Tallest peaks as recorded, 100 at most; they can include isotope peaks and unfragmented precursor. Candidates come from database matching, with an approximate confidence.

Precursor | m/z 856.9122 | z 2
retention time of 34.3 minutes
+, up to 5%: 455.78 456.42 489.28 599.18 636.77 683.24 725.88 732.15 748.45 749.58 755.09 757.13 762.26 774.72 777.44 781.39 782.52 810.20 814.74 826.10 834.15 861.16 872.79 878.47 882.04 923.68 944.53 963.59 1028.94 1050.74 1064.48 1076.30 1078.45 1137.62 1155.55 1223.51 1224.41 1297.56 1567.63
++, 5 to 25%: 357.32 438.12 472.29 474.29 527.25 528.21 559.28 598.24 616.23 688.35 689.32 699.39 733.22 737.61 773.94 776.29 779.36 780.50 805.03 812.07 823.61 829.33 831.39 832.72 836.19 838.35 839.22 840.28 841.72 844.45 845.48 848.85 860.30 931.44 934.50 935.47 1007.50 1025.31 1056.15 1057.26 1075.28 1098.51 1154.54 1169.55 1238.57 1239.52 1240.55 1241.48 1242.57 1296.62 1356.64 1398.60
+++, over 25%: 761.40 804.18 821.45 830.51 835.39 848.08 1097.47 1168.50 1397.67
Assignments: y7 (835.39), precursor-H2O++ (848.08), y9 (1097.47), y10 (1168.50), b7-H2O (761.40), y13 (1397.67), y8 (934.50), b6-H2O (598.24), y9 isotope (1098.51), y6 (688.35), y8 isotope (935.47), b5-H2O (527.25), y10 isotope (1169.55), y7 isotope (836.19), y4 (472.29), y13++ (699.39), y11 (1239.52), b9 (1025.31), y5 (559.28), b9-H2O (1007.50), b11 (1241.48), y12 (1296.62), b7 (779.36), y3 (357.32), y13 isotope (1398.60), y6 isotope (689.32), b4 (474.29), b6 (616.23), b11 isotope (1242.57), b7 isotope (780.50), b10 (1154.54), y11 isotope (1240.55), b8-H2O (860.30), b12 (1356.64), b6-H2O isotope (599.18), b10 isotope (1155.55), b11-H2O (1223.51), y12 isotope (1297.56), b8 (878.47), b7-H2O isotope (762.26)
First choice: EWTGAAYVFESDPIK (confident)
Modified residues: none
Chemical formula: C80H113N17O25
Calculated monoisotopic mass: 1711.8094 Da
Mass error: +0.3 ppm
Stretches of unproven order: E1-W2, P13-K15

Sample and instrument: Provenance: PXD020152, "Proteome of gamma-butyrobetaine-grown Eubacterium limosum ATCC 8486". The analysed material came from Eubacterium limosum. Protein digestion was performed with trypsin. Instrument | Orbitrap Fusion. Fragment masses are of low resolution, good to about 0.5 m/z.